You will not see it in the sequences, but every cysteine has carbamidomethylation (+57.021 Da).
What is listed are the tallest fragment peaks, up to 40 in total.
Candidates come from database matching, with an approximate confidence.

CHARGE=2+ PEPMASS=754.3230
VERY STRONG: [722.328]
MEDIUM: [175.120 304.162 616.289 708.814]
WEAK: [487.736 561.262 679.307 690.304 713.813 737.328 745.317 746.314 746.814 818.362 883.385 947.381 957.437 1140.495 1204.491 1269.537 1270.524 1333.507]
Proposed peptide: M(+15.99)EQERQEQEER [99%]
Share of listed intensity explained: 84%
Backbone bonds with an ion: 6 of 10
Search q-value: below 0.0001
Protein match: Drebrin (Dbn1, Q9QXS6)
Protein positions: 211-221
Stretches of unproven order: M1-E2, Q3-E4, R5-Q6, Q8-E9
Peak assignments:
* 175.120 = y_1+
* 304.162 = y_2+
* 487.736 = y_7++
* 561.262 = y_4+
* 616.289 = y_9++
* 690.304 = y_5+
* 722.328 = p-CH4SO++
* 745.317 = p-H2O++
* 883.385 = b_7-CH4SO+
* 947.381 = b_7+
* 957.437 = y_7-NH3+
* 1140.495 = b_9-CH4SO+
* 1204.491 = b_9+
* 1269.537 = b_10-CH4SO+

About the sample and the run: The sample was taken from Mus musculus. Experimental condition: material: whole brain lysate immunoprecipitate; treatment: anti-Gαo IP, GTPγS; dose: 100 µM nucleotide; extract: gel plug in-gel tryptic digest. Enzyme: trypsin. The data come from Q Exactive Plus.